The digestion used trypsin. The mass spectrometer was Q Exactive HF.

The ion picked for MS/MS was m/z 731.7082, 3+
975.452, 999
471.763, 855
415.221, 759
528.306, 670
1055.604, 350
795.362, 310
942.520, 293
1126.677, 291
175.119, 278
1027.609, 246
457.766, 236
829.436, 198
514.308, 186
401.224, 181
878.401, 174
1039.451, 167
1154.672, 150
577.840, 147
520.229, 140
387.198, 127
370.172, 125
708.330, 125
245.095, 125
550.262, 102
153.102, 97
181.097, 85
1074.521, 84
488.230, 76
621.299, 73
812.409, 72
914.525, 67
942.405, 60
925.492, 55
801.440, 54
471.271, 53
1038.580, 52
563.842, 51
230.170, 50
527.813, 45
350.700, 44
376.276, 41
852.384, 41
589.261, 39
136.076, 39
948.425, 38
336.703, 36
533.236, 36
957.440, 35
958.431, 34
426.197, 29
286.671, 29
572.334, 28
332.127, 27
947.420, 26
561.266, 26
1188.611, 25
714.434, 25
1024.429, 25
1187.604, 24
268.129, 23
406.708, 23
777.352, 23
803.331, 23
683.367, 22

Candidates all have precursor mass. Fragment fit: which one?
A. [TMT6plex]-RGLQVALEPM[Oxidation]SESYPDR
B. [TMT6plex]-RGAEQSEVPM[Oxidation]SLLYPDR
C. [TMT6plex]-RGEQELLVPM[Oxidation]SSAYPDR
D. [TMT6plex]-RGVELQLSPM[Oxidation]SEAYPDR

The peptide is [TMT6plex]-RGEQELLVPM[Oxidation]SSAYPDR (C).

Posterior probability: 0.99
Peak assignments: 175.119 -> y1, 387.198 -> y3, 550.262 -> y4, 621.299 -> y5, 708.330 -> y6, 795.362 -> y7, 942.405 -> y8, 1039.451 -> y9, 520.229 -> y9^2, 572.334 -> b3, 286.671 -> b3^2, 350.700 -> b4^2, 829.436 -> b5, 415.221 -> b5^2, 942.520 -> b6, 471.763 -> b6^2, 1055.604 -> b7, 528.306 -> b7^2, 1154.672 -> b8, 577.840 -> b8^2, 370.172 -> y3-NH3, 533.236 -> y4-NH3, 777.352 -> y7-H2O, 878.401 -> y8-CH4SO, 975.452 -> y9-CH4SO, 488.230 -> y9-CH4SO^2, 1074.521 -> y10-CH4SO, 1187.604 -> y11-CH4SO, 683.367 -> b4-NH3, 812.409 -> b5-NH3, 406.708 -> b5-NH3^2, 925.492 -> b6-NH3, 1038.580 -> b7-NH3, 801.440 -> a5, 914.525 -> a6, 1027.609 -> a7, 1126.677 -> a8, 245.095 -> int PM[Oxidation], 332.127 -> int PM[Oxidation]S, 136.076 -> imm. Y, 230.170 -> cleaved tag, 1188.611 -> y11-CH4SO isotope